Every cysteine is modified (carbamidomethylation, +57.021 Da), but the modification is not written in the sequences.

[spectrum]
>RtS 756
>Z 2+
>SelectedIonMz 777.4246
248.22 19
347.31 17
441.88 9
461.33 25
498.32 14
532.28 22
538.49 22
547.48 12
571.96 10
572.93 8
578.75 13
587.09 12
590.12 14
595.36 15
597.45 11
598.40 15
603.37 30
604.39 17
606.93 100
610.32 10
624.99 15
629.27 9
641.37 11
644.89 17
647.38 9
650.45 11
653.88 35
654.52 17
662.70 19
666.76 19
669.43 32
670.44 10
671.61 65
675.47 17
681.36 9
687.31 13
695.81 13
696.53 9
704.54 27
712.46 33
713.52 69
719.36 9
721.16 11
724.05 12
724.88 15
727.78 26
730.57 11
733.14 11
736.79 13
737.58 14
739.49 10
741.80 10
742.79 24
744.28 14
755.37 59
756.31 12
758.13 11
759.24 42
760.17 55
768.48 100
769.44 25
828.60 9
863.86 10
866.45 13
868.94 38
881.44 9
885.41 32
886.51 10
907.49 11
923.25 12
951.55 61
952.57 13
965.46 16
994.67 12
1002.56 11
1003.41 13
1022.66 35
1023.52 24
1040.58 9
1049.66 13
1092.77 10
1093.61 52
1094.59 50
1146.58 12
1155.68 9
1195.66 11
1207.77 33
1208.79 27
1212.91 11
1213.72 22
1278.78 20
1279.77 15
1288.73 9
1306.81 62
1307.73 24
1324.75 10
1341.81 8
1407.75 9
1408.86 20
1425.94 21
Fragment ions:
248.22 → y2
347.31 → y3
461.33 → y4
532.28 → y5
603.37 → y6
606.93 → y12++
641.37 → a6
653.88 → b13++
669.43 → b6
670.44 → b6 isotope
671.61 → y13++
721.16 → y14++
768.48 → p-H2O++
828.60 → y8
885.41 → y9
886.51 → y9 isotope
951.55 → b9
952.57 → b9 isotope
1022.66 → b10
1023.52 → b10 isotope
1093.61 → b11
1155.68 → y11
1195.66 → y12-NH3
1207.77 → b12
1208.79 → b12 isotope
1288.73 → b13-H2O
1306.81 → b13
1307.73 → b13 isotope
1324.75 → y13-NH3
1341.81 → y13
1407.75 → b14
Match: IVEGNRGPQAANVTK 0.99
Elemental formula: C65H112N22O22
Error: +1.6 ppm
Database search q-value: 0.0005
Protein: Cold shock protein CspB (cspB, P32081)
Residues: 51-65
Taxon: Bacillus subtilis
Peptide ends: one end was not made by the enzyme
Order taken from the database: N5-R6, P8-Q9

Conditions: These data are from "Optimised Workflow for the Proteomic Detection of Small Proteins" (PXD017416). Taxon: Bacillus subtilis subsp. subtilis str. 168. Proteolytic enzyme: trypsin. Precursor fragmentation: CID. MS2 resolution: low (0.5 m/z tolerance).